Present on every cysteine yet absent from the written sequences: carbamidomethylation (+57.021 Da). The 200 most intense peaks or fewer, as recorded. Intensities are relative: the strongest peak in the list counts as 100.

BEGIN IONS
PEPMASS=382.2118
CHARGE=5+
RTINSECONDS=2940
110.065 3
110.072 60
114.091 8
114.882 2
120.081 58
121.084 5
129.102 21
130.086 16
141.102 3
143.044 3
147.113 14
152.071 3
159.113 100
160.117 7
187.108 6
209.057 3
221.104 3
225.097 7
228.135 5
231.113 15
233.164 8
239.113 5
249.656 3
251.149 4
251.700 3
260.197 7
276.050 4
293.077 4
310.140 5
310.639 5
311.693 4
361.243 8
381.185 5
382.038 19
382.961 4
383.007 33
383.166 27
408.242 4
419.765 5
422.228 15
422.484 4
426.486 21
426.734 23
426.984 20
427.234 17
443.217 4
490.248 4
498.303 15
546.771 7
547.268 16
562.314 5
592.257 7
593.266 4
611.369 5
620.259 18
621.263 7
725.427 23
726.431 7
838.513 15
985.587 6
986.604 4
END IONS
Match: SVQFSHHVFLNLHTLK, firm
Modifications: none; Precursor mass error: +0.7 ppm; Protein match: Ubiquitin carboxyl-terminal hydrolase 39 (USP39, Q53GS9); Position in protein: 156-171; Taxon: Homo sapiens
Matched peaks: 159.113 is a(2) | 110.072 is imm H | 120.081 is imm F | 725.427 is y(6) | 129.102 is y(1)-H2O | 130.086 is y(1)-NH3 | 838.513 is y(7) | 498.303 is y(4) | 147.113 is y(1) | 361.243 is y(3) | 160.117 is a(2) 13C | 225.097 is internal SH | 726.431 is y(6) 13C | 260.197 is y(2) | 985.587 is y(8) | 187.108 is b(2) | 228.135 is internal VQ | 239.113 is internal HT | 121.084 is imm F 13C | 611.369 is y(10) 2+ | 419.765 is y(7) 2+ | 251.149 is internal LH | 221.104 is internal HT-H2O | 249.656 is y(4) 2+

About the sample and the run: The sample comes from Homo sapiens. Acquired with HCD fragmentation.